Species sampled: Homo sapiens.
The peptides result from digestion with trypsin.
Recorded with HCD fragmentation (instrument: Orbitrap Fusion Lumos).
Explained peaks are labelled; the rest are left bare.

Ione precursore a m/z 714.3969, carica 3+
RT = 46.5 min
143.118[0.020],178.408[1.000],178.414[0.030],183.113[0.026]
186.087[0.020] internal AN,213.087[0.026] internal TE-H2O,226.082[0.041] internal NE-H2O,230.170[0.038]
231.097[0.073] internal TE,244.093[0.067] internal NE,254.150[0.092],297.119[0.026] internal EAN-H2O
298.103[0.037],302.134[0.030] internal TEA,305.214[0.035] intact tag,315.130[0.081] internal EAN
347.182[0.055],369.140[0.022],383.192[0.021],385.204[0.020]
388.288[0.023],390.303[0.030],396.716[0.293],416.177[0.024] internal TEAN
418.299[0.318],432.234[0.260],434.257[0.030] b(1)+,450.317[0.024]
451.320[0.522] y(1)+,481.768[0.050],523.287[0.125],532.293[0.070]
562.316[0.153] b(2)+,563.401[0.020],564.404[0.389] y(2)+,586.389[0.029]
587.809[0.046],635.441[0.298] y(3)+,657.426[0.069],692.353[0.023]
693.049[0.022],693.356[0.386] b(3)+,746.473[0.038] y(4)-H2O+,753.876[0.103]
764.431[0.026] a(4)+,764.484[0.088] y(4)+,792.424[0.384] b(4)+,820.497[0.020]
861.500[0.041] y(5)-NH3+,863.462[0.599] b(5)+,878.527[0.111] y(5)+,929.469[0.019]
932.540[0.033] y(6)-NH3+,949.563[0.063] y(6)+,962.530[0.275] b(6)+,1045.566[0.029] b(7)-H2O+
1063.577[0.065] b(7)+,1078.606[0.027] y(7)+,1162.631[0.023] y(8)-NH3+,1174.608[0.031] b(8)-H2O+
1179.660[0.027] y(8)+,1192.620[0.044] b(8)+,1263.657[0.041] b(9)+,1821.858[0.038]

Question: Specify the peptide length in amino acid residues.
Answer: 14 residues in total.

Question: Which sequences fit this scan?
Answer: [TMTpro]-EQMVAVTEANEALK[TMTpro]
Chance of being right: 99%
Also possible: none close

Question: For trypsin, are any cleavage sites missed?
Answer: None present.

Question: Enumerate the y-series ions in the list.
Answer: y1, y2, y3, y4, y5, y6, y7 and y8.

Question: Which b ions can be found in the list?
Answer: b1, b2, b3, b4, b5, b6, b7, b8 and b9.

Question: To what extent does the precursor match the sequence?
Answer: The deviation from the calculated m/z of 714.3971 is -0.3 ppm.